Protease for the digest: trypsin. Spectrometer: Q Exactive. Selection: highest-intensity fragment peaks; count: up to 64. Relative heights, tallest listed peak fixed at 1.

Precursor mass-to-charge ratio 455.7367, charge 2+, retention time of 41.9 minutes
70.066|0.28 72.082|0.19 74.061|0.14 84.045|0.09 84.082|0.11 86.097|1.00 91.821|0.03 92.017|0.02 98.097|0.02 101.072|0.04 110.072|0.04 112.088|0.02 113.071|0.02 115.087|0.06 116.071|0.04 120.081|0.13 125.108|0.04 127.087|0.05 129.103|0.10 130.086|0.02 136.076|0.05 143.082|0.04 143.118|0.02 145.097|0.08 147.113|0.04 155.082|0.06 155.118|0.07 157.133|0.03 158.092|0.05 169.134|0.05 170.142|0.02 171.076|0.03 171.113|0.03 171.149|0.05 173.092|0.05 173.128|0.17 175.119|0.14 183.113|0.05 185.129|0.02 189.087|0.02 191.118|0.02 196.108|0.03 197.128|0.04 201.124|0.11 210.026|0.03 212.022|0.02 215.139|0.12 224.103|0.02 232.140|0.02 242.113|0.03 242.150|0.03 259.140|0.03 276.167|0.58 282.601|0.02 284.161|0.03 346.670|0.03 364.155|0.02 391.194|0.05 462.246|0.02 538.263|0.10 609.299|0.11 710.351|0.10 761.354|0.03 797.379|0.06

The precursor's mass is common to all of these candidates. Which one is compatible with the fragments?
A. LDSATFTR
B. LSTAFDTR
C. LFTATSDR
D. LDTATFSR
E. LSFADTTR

B

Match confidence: 0.99
Peak labels:
- imm(L/I), 86.097
- y2, 276.167
- a2, 173.128
- y1, 175.119
- imm(T), 74.061
- imm(F), 120.081
- y5, 609.299
- b2, 201.124
- y4, 538.263
- y6, 710.351
- internal TA-CO, 145.097
- y7, 797.379
- internal TA-H2O, 155.082
- y3, 391.194
- y1-NH3, 158.092
- b2-H2O, 183.113
- internal TA, 173.092
- b3-H2O, 284.161
- y6-H2O++, 346.670
- internal ST-H2O, 171.076
- y2-NH3, 259.140
- internal ST, 189.087
- imm(R-NH3), 112.088